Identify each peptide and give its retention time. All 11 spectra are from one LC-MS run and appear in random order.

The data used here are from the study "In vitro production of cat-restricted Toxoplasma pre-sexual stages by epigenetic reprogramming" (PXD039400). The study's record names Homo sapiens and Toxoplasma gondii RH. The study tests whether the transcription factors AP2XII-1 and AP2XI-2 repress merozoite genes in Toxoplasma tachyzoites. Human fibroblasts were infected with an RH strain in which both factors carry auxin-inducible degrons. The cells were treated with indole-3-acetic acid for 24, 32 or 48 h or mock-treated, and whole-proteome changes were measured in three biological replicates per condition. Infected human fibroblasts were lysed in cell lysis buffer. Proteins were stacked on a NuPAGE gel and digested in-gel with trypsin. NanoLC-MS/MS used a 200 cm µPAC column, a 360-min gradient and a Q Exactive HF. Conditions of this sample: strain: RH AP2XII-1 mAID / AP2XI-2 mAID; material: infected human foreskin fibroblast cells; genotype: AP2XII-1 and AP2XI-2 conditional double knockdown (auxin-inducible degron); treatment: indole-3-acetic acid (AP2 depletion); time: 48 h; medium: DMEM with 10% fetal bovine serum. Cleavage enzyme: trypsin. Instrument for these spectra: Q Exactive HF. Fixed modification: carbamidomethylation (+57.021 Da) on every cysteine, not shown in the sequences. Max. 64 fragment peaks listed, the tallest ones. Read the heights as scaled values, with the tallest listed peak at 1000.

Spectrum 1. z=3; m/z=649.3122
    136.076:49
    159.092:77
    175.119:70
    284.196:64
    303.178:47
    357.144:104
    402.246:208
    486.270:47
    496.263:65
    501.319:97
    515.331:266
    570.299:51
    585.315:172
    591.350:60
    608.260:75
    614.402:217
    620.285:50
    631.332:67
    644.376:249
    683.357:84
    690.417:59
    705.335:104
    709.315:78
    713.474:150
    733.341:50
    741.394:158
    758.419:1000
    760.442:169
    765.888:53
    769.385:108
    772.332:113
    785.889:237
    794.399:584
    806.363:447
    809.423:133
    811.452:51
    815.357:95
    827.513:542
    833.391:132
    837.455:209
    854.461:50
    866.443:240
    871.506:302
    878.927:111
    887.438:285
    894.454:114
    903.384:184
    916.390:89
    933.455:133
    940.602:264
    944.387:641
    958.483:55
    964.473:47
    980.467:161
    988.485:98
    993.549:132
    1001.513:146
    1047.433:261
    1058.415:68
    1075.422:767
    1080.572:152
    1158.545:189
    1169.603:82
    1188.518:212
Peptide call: GDWGNREEMINELVQR
Certainty: 0.99
Peaks accounted for: 159.092 imm. W; 175.119 y1; 303.178 y2; 402.246 y3; 515.331 y4; 644.376 y5; 741.394 y6-NH3; 758.419 y6; 765.888 y12^2+; 785.889 y13-NH3^2+; 794.399 y13^2+; 871.506 y7; 878.927 y14-NH3^2+; 887.438 y14^2+; 916.390 a8; 944.387 b8; 1047.433 a9; 1058.415 b9-NH3; 1075.422 b9; 1188.518 b10
Eluted at 139.7 min

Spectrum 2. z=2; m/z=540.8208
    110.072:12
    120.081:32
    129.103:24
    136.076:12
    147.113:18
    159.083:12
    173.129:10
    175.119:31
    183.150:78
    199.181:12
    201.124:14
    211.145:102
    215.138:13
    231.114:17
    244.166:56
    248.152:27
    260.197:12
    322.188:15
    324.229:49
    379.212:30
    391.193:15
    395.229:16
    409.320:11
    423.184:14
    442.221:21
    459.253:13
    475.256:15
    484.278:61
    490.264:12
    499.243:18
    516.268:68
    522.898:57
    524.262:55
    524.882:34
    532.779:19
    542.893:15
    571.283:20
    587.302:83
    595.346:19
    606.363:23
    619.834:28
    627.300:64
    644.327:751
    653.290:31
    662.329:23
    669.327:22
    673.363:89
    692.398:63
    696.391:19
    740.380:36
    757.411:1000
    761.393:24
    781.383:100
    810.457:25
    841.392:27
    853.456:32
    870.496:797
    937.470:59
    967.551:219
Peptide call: LPLLGAGHFR
Certainty: 0.99
Peaks accounted for: 110.072 imm. H; 120.081 imm. F; 175.119 y1; 183.150 a2; 211.145 b2; 322.188 y2; 324.229 b3; 379.212 y7^2+; 442.221 y3-NH3; 484.278 y9^2+; 499.243 y4-NH3; 516.268 y4; 587.302 y5; 627.300 y6-NH3; 644.327 y6; 740.380 y7-NH3; 757.411 y7; 870.496 y8; 967.551 y9
Eluted at 97.1 min

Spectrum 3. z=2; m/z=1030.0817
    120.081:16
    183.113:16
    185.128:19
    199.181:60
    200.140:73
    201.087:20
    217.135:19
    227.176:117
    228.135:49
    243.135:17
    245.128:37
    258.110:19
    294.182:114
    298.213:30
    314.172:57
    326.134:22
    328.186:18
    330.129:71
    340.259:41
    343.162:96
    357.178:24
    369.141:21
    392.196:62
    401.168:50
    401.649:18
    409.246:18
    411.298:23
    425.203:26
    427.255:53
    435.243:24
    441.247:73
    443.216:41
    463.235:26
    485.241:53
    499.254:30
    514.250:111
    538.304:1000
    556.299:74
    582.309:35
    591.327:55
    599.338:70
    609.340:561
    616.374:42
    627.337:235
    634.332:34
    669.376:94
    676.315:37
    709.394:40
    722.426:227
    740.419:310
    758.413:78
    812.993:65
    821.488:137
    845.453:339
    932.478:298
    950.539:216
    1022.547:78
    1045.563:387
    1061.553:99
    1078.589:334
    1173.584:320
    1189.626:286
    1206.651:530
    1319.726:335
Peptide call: ILLAEEAIQQEVIAPFFK
Certainty: 0.99
Peaks accounted for: 120.081 imm. F; 185.128 int LA; 199.181 a2; 201.087 int AE; 217.135 int PF-CO; 227.176 b2; 245.128 int PF; 258.110 int QE; 294.182 y2; 298.213 int LLA; 314.172 int LAE; 330.129 int AEE; 340.259 b3; 357.178 int QEV; 392.196 int PFF; 401.168 int AEEA; 411.298 b4; 427.255 int LLAE; 441.247 y3; 443.216 int LAEE; 463.235 int APFF; 499.254 int IQQE; 538.304 y4; 609.340 y5; 669.376 b6; 722.426 y6; 740.419 b7; 821.488 y7; 950.539 y8; 1061.553 y9-NH3; 1078.589 y9; 1189.626 y10-NH3; 1206.651 y10; 1319.726 y11
Eluted at 342.4 min

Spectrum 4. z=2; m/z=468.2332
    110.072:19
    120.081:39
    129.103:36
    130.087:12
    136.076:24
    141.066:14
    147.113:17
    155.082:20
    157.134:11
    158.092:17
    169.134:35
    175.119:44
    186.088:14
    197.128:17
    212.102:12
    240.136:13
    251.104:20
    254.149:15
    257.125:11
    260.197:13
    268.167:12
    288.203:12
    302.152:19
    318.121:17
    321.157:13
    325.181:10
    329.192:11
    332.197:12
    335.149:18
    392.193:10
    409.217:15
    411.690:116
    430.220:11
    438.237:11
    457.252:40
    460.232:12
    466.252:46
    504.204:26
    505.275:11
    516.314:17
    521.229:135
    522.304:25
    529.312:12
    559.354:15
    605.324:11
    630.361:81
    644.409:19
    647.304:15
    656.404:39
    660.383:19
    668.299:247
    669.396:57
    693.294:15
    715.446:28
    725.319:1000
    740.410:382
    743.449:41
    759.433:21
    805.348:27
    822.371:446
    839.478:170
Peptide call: IPGFWCR
Certainty: 0.99
Peaks accounted for: 120.081 imm. F; 155.082 int PG; 158.092 y1-NH3; 175.119 y1; 268.167 b3; 302.152 int PGF; 318.121 y2-NH3; 335.149 y2; 411.690 y6^2+; 504.204 y3-NH3; 521.229 y3; 668.299 y4; 725.319 y5; 805.348 y6-NH3; 822.371 y6
Eluted at 103.2 min

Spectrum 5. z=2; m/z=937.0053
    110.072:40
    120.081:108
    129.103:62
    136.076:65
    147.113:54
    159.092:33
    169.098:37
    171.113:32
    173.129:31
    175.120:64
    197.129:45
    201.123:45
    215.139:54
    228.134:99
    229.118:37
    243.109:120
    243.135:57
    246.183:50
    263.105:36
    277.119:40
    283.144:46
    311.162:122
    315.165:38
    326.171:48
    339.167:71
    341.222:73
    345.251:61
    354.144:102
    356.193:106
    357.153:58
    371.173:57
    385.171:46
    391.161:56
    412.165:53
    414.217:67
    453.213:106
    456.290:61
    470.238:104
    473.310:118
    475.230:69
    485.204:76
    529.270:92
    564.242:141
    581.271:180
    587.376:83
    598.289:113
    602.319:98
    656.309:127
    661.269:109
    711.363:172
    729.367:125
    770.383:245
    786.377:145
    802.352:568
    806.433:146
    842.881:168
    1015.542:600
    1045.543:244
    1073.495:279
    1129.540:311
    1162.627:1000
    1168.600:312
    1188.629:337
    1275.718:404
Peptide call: LNQNQLFENWLQVVK
Certainty: 0.99
Peaks accounted for: 120.081 imm. F; 129.103 y1-H2O; 147.113 y1; 159.092 imm. W; 228.134 b2; 246.183 y2; 339.167 b3-NH3; 341.222 int LQV; 345.251 y3; 356.193 b3; 357.153 int NQN; 391.161 int FEN; 414.217 int NWL; 453.213 b4-NH3; 456.290 y4-NH3; 470.238 b4; 473.310 y4; 581.271 b5-NH3; 598.289 b5; 1162.627 y9; 1275.718 y10
Eluted at 284.0 min

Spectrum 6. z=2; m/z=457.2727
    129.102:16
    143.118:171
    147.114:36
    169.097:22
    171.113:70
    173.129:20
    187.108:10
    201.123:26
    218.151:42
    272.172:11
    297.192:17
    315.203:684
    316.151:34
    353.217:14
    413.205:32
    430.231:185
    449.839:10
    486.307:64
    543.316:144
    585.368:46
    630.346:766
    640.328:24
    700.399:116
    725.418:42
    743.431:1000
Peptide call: AVLSIDPAK
Certainty: 0.99
Peaks accounted for: 129.102 y1-H2O; 143.118 a2; 147.114 y1; 169.097 int PA; 171.113 b2; 201.123 y2-NH3; 218.151 y2; 297.192 y3-H2O; 315.203 y3; 316.151 int SID; 353.217 b4-H2O; 413.205 y4-NH3; 430.231 y4; 543.316 y5; 630.346 y6; 725.418 y7-H2O; 743.431 y7
Eluted at 64.8 min

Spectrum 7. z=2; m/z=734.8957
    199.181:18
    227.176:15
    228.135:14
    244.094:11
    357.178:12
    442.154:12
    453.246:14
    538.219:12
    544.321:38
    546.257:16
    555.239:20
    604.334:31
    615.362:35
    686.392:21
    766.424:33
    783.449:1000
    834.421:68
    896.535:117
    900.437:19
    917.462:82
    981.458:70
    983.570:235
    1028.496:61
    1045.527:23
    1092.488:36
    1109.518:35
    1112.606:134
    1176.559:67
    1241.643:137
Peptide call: LNEESLPAAGGVVGR
Certainty: 0.99
Peaks accounted for: 228.135 b2; 244.094 int NE; 357.178 b3; 453.246 int PAAGGV; 544.321 y6; 555.239 b5-H2O; 615.362 y7; 686.392 y8; 766.424 y9-NH3; 783.449 y9; 896.535 y10; 983.570 y11; 1112.606 y12; 1241.643 y13
Looks chimeric with: LLMQM(ox)TESELQK (2+), giving 227.176 b2; 604.334 y5; 834.421 y7; 981.458 y8; 1109.518 y9
Eluted at 68.7 min

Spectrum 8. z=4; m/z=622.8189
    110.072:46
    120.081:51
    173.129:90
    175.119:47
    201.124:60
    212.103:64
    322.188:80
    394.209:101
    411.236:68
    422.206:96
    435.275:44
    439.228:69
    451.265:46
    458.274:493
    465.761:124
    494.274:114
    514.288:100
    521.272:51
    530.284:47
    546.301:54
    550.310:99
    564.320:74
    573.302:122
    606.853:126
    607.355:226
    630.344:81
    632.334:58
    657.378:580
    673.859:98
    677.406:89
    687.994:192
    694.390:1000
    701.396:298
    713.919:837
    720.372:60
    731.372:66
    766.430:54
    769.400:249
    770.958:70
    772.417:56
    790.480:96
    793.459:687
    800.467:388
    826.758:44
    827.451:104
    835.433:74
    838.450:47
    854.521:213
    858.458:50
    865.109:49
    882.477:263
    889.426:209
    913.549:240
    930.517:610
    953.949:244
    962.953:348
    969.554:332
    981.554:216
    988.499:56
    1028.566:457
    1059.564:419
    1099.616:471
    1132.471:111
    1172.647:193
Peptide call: LSLLHFSDDNSSLEHVSLATFR
Certainty: 0.99
Peaks accounted for: 110.072 imm. H; 120.081 imm. F; 173.129 a2; 175.119 y1; 201.124 b2; 322.188 y2; 451.265 int SLLH; 465.761 y8^2+; 494.274 y4; 530.284 y9^2+; 607.355 y5; 630.344 y11^2+; 673.859 y12^2+; 687.994 y18^3+; 694.390 y6; 793.459 y7; 889.426 y16^2+; 930.517 y8; 953.949 y17-H2O^2+; 962.953 y17^2+; 1059.564 y9; 1172.647 y10
Looks chimeric with: GGPNIITLADIVKDPVSR (3+), giving 212.103 b3; 439.228 b5; 458.274 y4; 573.302 y5; 701.396 y6; 800.467 y7; 913.549 y8; 1099.616 y10
Eluted at 232.2 min

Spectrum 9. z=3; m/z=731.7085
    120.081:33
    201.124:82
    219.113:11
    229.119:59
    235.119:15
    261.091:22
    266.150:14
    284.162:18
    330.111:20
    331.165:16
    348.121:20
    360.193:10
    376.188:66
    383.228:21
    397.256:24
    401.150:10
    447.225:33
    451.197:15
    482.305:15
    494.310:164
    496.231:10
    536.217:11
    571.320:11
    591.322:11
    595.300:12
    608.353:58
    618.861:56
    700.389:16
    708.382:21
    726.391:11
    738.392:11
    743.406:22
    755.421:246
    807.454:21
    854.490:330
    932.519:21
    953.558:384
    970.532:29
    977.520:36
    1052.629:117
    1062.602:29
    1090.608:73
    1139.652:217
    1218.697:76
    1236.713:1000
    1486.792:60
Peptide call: DLFAMESYPSVVVFNPHLK
Certainty: 0.99
Peaks accounted for: 120.081 imm. F; 201.124 a2; 219.113 int FA; 229.119 b2; 235.119 int PH; 261.091 int ME; 266.150 int PSV-H2O; 284.162 int PSV; 330.111 int MES-H2O; 348.121 int MES; 376.188 b3; 383.228 int PSVV; 397.256 y3; 447.225 b4; 494.310 y4; 496.231 int FNPH; 591.322 y5-NH3; 608.353 y5; 618.861 y11^2+; 700.389 y12^2+; 738.392 y6-NH3; 755.421 y6; 854.490 y7; 953.558 y8; 1052.629 y9; 1139.652 y10; 1218.697 y11-H2O; 1236.713 y11
Eluted at 255.6 min

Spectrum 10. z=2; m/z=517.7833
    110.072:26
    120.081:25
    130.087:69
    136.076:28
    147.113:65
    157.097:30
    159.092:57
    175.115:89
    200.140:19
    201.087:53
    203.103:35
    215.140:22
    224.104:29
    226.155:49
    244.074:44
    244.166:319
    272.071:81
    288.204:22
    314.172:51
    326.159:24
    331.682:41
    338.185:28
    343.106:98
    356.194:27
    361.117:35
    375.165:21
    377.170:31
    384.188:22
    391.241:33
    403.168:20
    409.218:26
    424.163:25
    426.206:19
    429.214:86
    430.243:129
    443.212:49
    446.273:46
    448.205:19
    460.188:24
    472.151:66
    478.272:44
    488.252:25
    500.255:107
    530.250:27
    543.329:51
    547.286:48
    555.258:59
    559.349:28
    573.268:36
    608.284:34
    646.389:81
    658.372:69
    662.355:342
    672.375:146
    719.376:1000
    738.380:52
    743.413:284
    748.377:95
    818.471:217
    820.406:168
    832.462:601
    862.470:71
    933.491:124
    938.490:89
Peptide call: TTLGPSSMLK
Certainty: 0.99
Peaks accounted for: 130.087 y1-NH3; 147.113 y1; 203.103 b2; 215.140 int TL; 331.682 y6^2+; 391.241 y3; 403.168 int PSSM; 478.272 y4; 662.355 y6; 719.376 y7; 832.462 y8
Looks chimeric with: ECAELWPK (2+), giving 244.166 y2; 361.117 b3; 430.243 y3; 543.329 y4; 672.375 y5; 743.413 y6
Eluted at 69.1 min

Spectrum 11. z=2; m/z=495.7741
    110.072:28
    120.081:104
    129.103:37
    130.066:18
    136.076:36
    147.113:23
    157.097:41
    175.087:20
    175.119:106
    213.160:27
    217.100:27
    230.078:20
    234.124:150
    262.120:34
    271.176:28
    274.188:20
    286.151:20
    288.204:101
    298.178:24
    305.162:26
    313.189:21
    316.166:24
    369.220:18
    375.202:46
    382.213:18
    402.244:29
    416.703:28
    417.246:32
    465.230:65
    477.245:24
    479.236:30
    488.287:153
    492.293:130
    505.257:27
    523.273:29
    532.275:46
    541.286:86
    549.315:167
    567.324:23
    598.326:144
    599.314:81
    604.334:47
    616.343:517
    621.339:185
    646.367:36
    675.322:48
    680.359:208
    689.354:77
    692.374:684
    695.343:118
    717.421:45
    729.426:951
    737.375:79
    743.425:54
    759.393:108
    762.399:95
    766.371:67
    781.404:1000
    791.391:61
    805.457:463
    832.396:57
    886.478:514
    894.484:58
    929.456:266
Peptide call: NFLQAEIR
Certainty: 0.99
Peaks accounted for: 120.081 imm. F; 175.119 y1; 234.124 a2; 262.120 b2; 271.176 y2-NH3; 288.204 y2; 313.189 int LQA; 375.202 b3; 417.246 y3; 488.287 y4; 598.326 y5-H2O; 599.314 y5-NH3; 616.343 y5; 729.426 y6
Eluted at 86.9 min